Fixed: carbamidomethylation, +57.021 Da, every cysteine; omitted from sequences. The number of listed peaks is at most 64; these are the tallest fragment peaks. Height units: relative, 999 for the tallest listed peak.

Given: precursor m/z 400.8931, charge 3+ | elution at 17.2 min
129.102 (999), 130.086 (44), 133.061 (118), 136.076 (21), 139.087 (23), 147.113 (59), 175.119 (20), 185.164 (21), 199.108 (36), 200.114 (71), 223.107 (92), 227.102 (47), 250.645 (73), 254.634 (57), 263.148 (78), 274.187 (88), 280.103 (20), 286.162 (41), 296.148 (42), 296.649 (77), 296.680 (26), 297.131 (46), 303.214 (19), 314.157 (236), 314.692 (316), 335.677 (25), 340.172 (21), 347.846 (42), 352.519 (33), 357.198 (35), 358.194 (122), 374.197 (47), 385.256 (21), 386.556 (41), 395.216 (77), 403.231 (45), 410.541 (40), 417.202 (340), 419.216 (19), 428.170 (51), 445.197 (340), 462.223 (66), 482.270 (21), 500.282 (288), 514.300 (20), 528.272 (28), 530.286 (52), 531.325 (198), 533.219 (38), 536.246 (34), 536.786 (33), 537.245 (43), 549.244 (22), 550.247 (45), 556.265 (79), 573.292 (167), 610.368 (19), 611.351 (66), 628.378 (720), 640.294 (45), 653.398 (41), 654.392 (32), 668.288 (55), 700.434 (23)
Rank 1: [Carbamyl]-RNMKPEVRK (confidence 90%)
Elemental formula: C49H89N19O14S
Explained intensity: 68%
Bond coverage: 7 of 8
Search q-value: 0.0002
From protein: Large ribosomal subunit protein eL24 (LOC113500785, A0A7E5WBC6)
Location: 94-102
Species: Trichoplusia ni
Observed mass: 1199.657 Da
Order taken from the database: E6-V7
Annotation: y1-H2O = 129.102 | y1-NH3 = 130.086 | y1 = 147.113 | int(PE-CO) = 199.108 | b1 = 200.114 | int(PE) = 227.102 | a2 = 286.162 | b2-H2O = 296.148 | b2-NH3 = 297.131 | y2 = 303.214 | b2 = 314.157 | y5²⁺ = 314.692 | b5²⁺ = 335.677 | int(MKP) = 357.198 | y3-NH3 = 385.256 | precursor-NH3³⁺ = 395.216 | a3 = 417.202 | b3-NH3 = 428.170 | b3 = 445.197 | int(PEVR) = 482.270 | y4-NH3 = 514.300 | y4 = 531.325 | b4-NH3 = 556.265 | b4 = 573.292 | y5-H2O = 610.368 | y5-NH3 = 611.351 | y5 = 628.378

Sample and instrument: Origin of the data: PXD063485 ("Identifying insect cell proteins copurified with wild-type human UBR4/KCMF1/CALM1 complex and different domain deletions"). organism=Trichoplusia ni. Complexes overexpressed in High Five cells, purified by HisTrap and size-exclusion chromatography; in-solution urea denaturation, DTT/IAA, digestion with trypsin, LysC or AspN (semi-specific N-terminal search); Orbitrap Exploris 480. Sample details: strain: High Five cells; material: purified recombinant human UBR4/KCMF1/CALM1 complex with copurified insect proteins; extract: HisTrap affinity and size-exclusion purification. The proteins were cleaved with trypsin. Mass spectrometer Orbitrap Exploris 480, fragmentation HCD.